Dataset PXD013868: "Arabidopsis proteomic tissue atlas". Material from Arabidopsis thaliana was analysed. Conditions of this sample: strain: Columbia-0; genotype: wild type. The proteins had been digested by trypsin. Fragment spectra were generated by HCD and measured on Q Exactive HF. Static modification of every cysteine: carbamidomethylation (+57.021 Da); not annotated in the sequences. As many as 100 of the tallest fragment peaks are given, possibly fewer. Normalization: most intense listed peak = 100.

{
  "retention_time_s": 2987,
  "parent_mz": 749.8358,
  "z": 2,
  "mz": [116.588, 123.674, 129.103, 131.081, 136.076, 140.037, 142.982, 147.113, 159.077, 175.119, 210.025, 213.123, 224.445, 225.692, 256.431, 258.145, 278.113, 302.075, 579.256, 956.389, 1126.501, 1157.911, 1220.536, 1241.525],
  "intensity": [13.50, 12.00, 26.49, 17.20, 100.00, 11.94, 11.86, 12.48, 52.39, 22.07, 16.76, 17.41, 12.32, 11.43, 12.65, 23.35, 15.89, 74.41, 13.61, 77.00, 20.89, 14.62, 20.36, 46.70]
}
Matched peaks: 129.103 y1-H2O; 131.081 a2; 147.113 y1; 159.077 b2; 258.145 b3; 579.256 y5; 956.389 y8; 1126.501 y10; 1241.525 y11
Leading candidate: SAVDGLTEM[+15.9949]SESEK
Estimated confidence: probable
Modified residues: oxidation on M9 | Formula: C59H99N15O28S | Calculated monoisotopic mass: 1497.6505 Da | Mass error: +4.4 ppm | Bonds covered: 6 of 13 | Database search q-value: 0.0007 | Stretches of unproven order: S1-A2, G5-L6, T7-M9, S10-E13